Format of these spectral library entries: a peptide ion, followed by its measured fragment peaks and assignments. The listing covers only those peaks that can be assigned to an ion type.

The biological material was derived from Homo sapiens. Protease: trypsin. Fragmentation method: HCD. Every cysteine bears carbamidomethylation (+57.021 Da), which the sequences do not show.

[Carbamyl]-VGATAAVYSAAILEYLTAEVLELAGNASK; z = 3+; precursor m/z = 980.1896
230.11   86 <y(5)-NH3^2>
234.14   112 <y(2)>
243.14   54 <int(LE)>
244.13   42 <int(ATA)>
271.14   318 <b(3)>
305.18   98 <y(3)>
343.20   82 <int(TAAV)>
354.18   606 <b(4)-H2O>
372.19   282 <b(4)>
393.18   83 <int(YSAA)>
406.20   43 <int(LEY)>
419.23   134 <y(4)>
425.21   879 <b(5)-H2O>
443.22   450 <b(5)>
459.22   43 <y(5)-NH3>
476.25   503 <y(5)>
496.25   102 <b(6)-H2O>
514.26   999 <b(6)>
547.28   420 <y(6)>
595.32   55 <b(7)-H2O>
613.33   483 <b(7)>
643.34   46 <y(7)-NH3>
660.37   349 <y(7)>
771.40   71 <y(8)-H2O>
776.39   138 <b(8)>
789.41   434 <y(8)>
845.42   67 <b(9)-H2O>
863.43   78 <b(9)>
885.47   41 <y(9)-NH3>
902.49   510 <y(9)>
916.45   92 <b(10)-H2O>
1001.57   327 <y(10)>
1005.50   119 <b(11)>
1090.58   54 <a(12)>
1112.60   54 <y(11)-H2O>
1113.57   56 <y(11)-NH3>
1118.58   47 <b(12)>
1130.61   488 <y(11)>
1183.63   41 <y(12)-H2O>
1201.64   473 <y(12)>
1284.67   57 <y(13)-H2O>
1285.68   78 <y(13)-H2O isotope>
1302.69   673 <y(13)>
1397.77   52 <y(14)-H2O>
1415.77   359 <y(14)>
1578.84   340 <y(15)>
1707.88   265 <y(16)>
1820.96   302 <y(17)>
1934.04   98 <y(18)>
2005.09   41 <y(19)>
ID confidence: 99%